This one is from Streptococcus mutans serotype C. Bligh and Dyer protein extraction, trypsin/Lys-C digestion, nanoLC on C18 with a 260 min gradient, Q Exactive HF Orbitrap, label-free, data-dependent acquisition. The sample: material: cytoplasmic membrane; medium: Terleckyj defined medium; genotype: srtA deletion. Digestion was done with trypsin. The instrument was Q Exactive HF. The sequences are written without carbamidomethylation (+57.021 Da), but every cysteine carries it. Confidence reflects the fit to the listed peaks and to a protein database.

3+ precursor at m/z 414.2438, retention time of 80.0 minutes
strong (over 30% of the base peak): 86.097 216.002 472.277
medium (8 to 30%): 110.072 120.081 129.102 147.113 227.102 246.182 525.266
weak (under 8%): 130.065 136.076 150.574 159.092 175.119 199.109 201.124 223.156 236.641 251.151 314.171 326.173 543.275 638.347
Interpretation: QTVVDLLPEVK (good)
Mods: none
Calculated monoisotopic mass: 1239.7075 Da
Mass error: +1.7 ppm
Bonds covered: 4 of 10
From protein: Pseudouridine synthase (IGS65_000225, A0AAX1K3L8)
Annotation:
| m/z | ion |
|---|---|
| 86.10 | imm L/I |
| 472.28 | y4 |
| 227.10 | PE internal |
| 246.18 | y2 |
| 129.10 | y1-H2O |
| 525.27 | b5-H2O |
| 147.11 | y1 |
| 236.64 | y4 2+ |
| 326.17 | PEV internal |
| 199.11 | PE-CO internal |
| 638.35 | b6-H2O |
| 543.28 | b5 |
| 314.17 | VVD internal |
| 201.12 | TV internal |